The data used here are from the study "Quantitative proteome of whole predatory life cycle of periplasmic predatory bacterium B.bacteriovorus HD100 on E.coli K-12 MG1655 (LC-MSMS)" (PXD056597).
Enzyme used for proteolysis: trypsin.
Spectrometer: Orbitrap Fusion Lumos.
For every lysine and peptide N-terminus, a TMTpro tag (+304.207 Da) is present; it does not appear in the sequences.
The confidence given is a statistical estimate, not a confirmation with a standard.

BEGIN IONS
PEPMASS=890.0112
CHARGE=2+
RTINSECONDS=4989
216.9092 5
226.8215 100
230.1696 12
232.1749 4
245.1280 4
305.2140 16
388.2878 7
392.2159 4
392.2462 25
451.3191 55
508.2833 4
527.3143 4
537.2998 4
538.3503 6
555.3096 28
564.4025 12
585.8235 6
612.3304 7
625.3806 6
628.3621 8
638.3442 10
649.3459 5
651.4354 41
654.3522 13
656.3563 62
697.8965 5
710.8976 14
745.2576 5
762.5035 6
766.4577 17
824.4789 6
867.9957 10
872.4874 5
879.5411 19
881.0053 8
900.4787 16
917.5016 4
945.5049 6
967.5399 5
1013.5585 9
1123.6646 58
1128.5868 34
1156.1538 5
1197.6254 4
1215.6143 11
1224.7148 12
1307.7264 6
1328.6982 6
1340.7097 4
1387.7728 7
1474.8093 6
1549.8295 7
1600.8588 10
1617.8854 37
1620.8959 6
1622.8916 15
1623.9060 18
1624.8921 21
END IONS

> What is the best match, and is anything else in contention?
{"SYTPFLDSLK": "99%"}

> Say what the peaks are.
mz,ion
245.1280,int(PF)
305.2140,intact tag
392.2462,b1
451.3191,y1
527.3143,a2
537.2998,b2-H2O
555.3096,b2
564.4025,y2
628.3621,a3
638.3442,b3-H2O
651.4354,y3
656.3563,b3
766.4577,y4
872.4874,a5
879.5411,y5
881.0053,precursor-H2O^2+
900.4787,b5
1013.5585,b6
1123.6646,y7
1128.5868,b7
1215.6143,b8
1224.7148,y8
1328.6982,b9
1387.7728,y9

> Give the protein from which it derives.
Putative sulfatase (Bd2884, Q6MJ97), residues 302 to 311.

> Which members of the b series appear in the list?
b1, b2, b3, b5, b6, b7, b8 and b9.

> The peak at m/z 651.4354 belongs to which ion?
The peak at m/z 651.4354 belongs to y3, i.e. the last 3 residues (SLK), charge 1+.